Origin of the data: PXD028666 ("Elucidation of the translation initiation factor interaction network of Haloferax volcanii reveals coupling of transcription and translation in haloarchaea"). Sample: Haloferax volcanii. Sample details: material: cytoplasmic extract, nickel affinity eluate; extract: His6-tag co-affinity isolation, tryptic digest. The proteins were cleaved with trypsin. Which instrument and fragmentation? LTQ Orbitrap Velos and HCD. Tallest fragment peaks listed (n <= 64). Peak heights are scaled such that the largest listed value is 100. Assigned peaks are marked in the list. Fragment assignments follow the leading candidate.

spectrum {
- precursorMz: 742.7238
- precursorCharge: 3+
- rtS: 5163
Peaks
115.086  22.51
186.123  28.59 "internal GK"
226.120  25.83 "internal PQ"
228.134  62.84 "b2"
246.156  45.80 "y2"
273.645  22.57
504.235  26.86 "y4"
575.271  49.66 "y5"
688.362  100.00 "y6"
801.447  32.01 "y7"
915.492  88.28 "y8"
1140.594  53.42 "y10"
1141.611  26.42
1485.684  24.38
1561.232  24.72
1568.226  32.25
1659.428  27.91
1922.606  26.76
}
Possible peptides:
- INVGKFESPNPQNIIAEEAR - 0.90
Modifications: none
Formula: C97H156N28O32
Monoisotopic mass: 2225.1440 Da
Order taken from the database: I1-N2, V3-N10, P11-Q12, A19-R20